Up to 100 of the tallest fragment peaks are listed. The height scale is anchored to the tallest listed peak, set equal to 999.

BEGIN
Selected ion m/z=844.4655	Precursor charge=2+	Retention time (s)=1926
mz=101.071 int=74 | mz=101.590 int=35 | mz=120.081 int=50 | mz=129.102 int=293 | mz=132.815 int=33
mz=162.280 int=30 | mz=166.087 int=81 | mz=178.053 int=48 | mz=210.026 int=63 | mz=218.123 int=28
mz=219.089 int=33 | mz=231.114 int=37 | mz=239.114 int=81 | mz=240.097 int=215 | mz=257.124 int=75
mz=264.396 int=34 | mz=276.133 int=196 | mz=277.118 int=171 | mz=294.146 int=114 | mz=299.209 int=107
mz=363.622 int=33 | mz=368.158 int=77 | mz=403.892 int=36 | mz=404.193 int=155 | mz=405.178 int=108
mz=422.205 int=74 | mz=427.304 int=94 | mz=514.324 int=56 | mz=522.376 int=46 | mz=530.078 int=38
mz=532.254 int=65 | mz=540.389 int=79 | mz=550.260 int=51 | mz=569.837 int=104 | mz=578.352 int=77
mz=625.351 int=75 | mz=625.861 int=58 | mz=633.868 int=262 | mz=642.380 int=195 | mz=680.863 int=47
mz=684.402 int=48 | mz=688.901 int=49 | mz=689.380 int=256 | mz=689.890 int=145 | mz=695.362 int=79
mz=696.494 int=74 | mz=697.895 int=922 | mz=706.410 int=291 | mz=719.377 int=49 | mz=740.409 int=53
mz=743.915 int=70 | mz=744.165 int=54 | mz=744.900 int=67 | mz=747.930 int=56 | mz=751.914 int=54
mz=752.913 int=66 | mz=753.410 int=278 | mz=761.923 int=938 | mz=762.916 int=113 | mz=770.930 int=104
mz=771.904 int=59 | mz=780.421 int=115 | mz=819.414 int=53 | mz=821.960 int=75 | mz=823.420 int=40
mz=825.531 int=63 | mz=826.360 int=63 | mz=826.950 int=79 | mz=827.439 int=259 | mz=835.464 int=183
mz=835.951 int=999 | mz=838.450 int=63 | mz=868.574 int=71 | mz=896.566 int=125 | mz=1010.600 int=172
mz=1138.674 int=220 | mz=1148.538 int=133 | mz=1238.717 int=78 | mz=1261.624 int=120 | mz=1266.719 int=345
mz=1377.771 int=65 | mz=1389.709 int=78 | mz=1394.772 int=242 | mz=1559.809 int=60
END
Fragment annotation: 166.087 y1 +F; 294.146 y2 +Q; 422.205 y3 +Q; 550.260 y4 +Q; 1148.538 y9; 1261.624 y10 +L; 1389.709 y11 +K; 695.362 y11^2; 751.914 y12^2 +I; 1559.809 y13 +G; 780.421 y13^2; 299.209 b3 +KGI; 427.304 b4 +K; 540.389 b5 +L; 696.494 b6 +R; 825.531 b7 +E; 896.566 b8 +A; 1010.600 b9 +N; 1138.674 b10 +Q; 569.837 b10^2; 1266.719 b11 +Q; 633.868 b11^2; 1394.772 b12 +Q; 697.895 b12^2; 761.923 b13^2 +Q; 276.133 y2-H2O; 277.118 y2-NH3; 404.193 y3-H2O; 405.178 y3-NH3; 532.254 y4-H2O; 771.904 y13-NH3^2; 522.376 b5-H2O; 625.351 b11-NH3^2; 1377.771 b12-NH3; 688.901 b12-H2O^2; 689.380 b12-NH3^2; 752.913 b13-H2O^2; 753.410 b13-NH3^2; 868.574 a8; 835.464 precursor-H2O^2; 835.951 precursor-NH3^2; 257.124 int QQ; 101.071 imm Q; 120.081 imm F
Putative IDs:
  KGIKLREANQQQQF | near certain, 99%
Modified residues: none; Molecular formula: C73H122N24O22; Error: -0.1 ppm; Protein match: Spectrin alpha chain, non-erythrocytic 1 (SPTAN1, Q13813); Position in protein: 670-683

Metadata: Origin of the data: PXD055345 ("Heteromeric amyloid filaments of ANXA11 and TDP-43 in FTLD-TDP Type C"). Sample from Homo sapiens. Protease: chymotrypsin. The fragmentation method was HCD, and the measurements were made on Q Exactive Plus.